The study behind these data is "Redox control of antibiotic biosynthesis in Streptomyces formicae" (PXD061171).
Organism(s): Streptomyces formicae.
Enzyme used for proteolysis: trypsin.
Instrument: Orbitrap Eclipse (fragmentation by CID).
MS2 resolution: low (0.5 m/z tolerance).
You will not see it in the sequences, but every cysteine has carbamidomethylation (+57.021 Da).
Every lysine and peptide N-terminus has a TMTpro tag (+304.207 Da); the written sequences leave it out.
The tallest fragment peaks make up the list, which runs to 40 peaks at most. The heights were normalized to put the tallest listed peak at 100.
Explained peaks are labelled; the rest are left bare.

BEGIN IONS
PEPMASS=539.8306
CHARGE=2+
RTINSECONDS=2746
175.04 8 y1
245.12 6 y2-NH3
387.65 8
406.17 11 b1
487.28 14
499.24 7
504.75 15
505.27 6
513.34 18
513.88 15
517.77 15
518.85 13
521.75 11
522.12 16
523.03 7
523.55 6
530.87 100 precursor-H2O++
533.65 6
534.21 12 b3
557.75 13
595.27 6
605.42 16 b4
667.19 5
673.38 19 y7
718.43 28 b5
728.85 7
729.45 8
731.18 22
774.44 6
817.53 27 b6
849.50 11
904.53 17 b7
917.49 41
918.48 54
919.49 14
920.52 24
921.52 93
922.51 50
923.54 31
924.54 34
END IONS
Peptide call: TGAALVSR [99%]
Modified residues: only the fixed ones; Elemental formula: C40[13C]7H84N12[15N]2O14; Precursor mass error: -0.0 ppm